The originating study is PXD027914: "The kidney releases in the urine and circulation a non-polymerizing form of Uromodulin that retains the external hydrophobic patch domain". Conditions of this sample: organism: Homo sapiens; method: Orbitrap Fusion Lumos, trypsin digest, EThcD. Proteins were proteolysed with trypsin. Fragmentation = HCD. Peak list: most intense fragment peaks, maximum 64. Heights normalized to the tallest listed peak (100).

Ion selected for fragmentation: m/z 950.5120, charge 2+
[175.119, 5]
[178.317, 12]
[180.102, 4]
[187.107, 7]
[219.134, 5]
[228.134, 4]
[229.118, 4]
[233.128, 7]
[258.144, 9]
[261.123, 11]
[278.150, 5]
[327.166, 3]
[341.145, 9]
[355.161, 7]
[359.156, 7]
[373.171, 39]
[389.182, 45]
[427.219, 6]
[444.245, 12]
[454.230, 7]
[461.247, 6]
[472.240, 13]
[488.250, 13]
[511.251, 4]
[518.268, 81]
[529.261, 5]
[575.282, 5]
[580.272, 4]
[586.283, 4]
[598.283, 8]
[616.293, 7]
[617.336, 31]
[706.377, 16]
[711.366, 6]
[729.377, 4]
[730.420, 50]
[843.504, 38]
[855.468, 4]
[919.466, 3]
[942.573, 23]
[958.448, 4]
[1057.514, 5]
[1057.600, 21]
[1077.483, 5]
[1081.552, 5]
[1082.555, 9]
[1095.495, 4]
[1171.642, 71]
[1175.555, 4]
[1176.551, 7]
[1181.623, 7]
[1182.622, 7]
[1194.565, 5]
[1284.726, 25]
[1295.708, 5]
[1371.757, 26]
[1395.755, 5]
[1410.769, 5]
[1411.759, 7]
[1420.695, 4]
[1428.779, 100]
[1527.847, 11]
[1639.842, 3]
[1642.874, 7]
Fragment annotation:
175.119 → y1
461.247 → y4
518.268 → y5
617.336 → y6
730.420 → y7
843.504 → y8
942.573 → y9
1057.600 → y10
1171.642 → y11
1284.726 → y12
1371.757 → y13
1428.779 → y14
1527.847 → y15
1642.874 → y16
258.144 → b3
373.171 → b4
472.240 → b5
529.261 → b6
616.293 → b7
729.377 → b8
958.448 → b10
1057.514 → b11
1410.769 → y14-18
1411.759 → y14-17
706.377 → y14-17^2
355.161 → b4-18
454.230 → b5-18
511.251 → b6-18
598.283 → b7-18
711.366 → b8-18
444.245 → a5
228.134 → int(IN)
229.118 → int(ID)
359.156 → int(DVGS)
Sequence: SGIDVGSINDVILVGGQTR, secure
Modified residues: none
Molecular formula: C80H138N24O29
Calculated mass: 1899.0062 Da
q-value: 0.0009